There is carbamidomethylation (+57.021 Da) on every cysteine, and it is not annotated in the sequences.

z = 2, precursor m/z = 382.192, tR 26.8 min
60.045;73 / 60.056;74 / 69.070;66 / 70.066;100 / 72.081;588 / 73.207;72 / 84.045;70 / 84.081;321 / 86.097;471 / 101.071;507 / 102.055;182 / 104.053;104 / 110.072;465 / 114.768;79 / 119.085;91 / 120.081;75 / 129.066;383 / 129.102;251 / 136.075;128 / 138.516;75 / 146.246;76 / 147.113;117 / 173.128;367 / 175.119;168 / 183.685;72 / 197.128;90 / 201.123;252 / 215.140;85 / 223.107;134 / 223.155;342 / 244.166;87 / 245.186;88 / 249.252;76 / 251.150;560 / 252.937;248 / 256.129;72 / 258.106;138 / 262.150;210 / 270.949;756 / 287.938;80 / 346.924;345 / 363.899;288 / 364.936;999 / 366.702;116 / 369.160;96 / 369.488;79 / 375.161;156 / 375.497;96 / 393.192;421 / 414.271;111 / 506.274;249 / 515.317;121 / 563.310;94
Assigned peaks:
175.119: y1 +R
262.150: y2 +S
393.192: y3 +M
506.274: y4 +I
129.066: b2 +GA
258.106: b3 +E
101.071: a2
60.045: Imm-S
84.045: Imm-E-H2O
86.097: Imm-L/I
102.055: Imm-E
104.053: Imm-M
Ranking:
1. GAEIMSR | firm
Modified residues: none; Molecular formula: C30H54N10O11S; Share of listed intensity explained: 26%; Bond coverage: 5 of 6; Source protein: GltT (BATR1942_02725, A0ABN3Z761); Position in protein: 412-418; Observed mass: 762.369 Da; Residues whose order the peaks leave open: G1-A2

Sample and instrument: Species of origin: Bacillus atrophaeus ATCC 9372. Peptides were produced with trypsin as the protease. The peptides were measured on Q Exactive HF.